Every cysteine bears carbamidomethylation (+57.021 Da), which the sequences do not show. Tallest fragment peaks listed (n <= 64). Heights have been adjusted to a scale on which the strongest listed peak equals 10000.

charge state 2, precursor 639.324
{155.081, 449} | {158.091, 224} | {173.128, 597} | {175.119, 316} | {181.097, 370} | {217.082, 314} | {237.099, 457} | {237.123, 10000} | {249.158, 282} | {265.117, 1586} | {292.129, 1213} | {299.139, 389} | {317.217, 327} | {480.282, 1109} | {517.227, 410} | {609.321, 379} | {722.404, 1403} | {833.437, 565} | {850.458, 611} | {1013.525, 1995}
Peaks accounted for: a2 237.123, b2 265.117, int(YQ) 292.129, y3 317.217, y4 480.282, y5 609.321, y6 722.404, y7-NH3 833.437, y7 850.458, y8 1013.525
Assignment: TYYQLEYAVK, 0.99
Formula: C61H88N12O18 | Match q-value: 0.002 | Observed mass: 1276.633 Da | Order taken from the database: T1-Y2, A8-K10

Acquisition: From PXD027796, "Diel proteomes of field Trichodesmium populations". Sample conditions: organism: Trichodesmium; material: colonies of mixed morphology; setting: open ocean surface, subtropical Atlantic; extract: SDS protein extract, tryptic digest. Proteins were digested with trypsin. The instrument used was Q Exactive HF.